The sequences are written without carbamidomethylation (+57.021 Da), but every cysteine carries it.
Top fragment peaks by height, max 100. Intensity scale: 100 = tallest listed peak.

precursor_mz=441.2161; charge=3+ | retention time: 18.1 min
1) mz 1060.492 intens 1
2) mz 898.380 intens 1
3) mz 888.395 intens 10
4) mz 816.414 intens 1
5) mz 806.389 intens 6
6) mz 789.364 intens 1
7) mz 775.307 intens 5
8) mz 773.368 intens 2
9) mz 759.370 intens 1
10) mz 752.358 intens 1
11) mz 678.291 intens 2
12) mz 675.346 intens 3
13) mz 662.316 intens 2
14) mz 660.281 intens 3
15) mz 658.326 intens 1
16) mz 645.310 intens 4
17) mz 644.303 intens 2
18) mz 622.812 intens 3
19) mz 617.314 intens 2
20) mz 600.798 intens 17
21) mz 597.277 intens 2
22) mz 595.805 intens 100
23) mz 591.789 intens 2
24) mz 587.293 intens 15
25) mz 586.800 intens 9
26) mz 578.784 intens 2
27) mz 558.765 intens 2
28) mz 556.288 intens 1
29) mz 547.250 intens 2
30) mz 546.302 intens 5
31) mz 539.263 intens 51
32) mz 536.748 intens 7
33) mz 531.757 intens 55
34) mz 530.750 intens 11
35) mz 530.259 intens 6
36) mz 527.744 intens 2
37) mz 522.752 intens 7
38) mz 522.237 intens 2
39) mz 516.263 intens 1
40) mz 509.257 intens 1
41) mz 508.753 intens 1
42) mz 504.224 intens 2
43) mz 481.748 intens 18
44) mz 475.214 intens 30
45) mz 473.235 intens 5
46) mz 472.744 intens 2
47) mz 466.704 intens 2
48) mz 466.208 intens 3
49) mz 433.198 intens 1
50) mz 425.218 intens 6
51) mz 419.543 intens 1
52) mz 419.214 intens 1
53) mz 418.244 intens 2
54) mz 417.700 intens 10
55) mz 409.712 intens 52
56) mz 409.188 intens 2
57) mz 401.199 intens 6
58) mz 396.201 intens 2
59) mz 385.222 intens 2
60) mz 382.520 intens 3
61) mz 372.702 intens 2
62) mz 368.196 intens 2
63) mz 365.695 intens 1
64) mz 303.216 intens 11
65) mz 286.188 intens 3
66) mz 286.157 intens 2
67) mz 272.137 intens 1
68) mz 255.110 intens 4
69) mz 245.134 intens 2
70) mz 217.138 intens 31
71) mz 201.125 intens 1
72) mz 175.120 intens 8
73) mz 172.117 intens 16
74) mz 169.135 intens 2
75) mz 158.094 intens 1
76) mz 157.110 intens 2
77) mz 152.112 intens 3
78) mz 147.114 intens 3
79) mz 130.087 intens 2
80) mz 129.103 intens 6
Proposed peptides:
1. MLDRMEQDRK: 0.99
Share of listed intensity explained: 50%
Cleavages seen: 9 of 9
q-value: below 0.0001
From protein: Rho GTPase-activating protein 190 isoform X1 (LOC113498072, A0A7E5VZJ4)
Position in protein: 557-566
Order not fixed by the main ion series: none
Annotation:
y1-H2O: 129.103
y1-NH3: 130.087
y1: 147.114
y2^2+: 152.112
a2: 217.138
b2: 245.134
internal DR: 272.137
y2-NH3: 286.188
y2: 303.216
internal LDR: 385.222
y3: 418.244
y7-H2O^2+: 472.744
y7-NH3^2+: 473.235
y7^2+: 481.748
b4: 516.263
y8-H2O^2+: 530.259
y8-NH3^2+: 530.750
y8^2+: 539.263
y4: 546.302
y9-H2O^2+: 586.800
y9-NH3^2+: 587.293
y9^2+: 595.805
y5-NH3: 658.326
y5: 675.346
y6-NH3: 789.364
y6: 806.389
y8-NH3: 1060.492

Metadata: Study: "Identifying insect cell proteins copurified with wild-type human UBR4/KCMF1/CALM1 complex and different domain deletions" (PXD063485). The sample was sourced from Trichoplusia ni. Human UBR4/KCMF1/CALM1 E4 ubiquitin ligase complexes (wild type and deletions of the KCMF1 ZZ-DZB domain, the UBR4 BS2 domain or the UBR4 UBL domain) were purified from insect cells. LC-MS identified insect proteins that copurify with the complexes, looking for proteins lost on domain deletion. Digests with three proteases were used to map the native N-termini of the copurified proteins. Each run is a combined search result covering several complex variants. Sample conditions: strain: High Five cells; material: purified recombinant human UBR4/KCMF1/CALM1 complex with copurified insect proteins; extract: HisTrap affinity and size-exclusion purification. The peptides result from digestion with trypsin. Instrument: Orbitrap Exploris 480; fragmentation: HCD.